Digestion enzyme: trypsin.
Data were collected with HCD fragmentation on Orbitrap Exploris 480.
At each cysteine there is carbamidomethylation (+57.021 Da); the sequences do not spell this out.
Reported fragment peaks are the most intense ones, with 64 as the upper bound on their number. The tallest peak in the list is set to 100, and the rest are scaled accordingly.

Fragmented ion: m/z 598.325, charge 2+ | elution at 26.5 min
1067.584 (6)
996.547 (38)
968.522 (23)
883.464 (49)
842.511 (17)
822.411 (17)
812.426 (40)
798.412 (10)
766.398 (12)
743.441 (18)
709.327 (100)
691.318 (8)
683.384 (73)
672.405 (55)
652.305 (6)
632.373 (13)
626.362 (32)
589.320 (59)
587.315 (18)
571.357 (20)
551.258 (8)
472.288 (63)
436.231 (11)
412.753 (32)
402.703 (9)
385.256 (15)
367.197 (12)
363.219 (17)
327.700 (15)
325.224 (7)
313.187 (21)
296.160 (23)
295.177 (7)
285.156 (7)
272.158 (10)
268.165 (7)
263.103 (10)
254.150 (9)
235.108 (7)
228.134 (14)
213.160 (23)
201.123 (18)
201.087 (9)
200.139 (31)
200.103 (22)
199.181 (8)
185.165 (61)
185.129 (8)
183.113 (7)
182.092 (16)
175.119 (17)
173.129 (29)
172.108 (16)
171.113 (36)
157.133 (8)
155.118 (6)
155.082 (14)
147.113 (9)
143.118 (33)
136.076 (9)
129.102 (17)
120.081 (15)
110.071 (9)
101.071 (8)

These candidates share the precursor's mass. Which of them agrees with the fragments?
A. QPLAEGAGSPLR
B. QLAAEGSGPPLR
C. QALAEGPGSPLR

Answer: C, QALAEGPGSPLR. A count of matched b and y ions gives 4 for A, 8 for B and 11 for C.

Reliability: 0.99
Fragment assignments: 101.071 = a1; 172.108 = a2; 175.119 = y1; 182.092 = b2-18; 200.103 = b2; 295.177 = b3-18; 296.160 = b3-17; 313.187 = b3; 367.197 = b4-17; 385.256 = y3; 472.288 = y4; 589.320 = precursor-18^2+; 626.362 = y6; 683.384 = y7; 812.426 = y8; 883.464 = y9; 996.547 = y10; 1067.584 = y11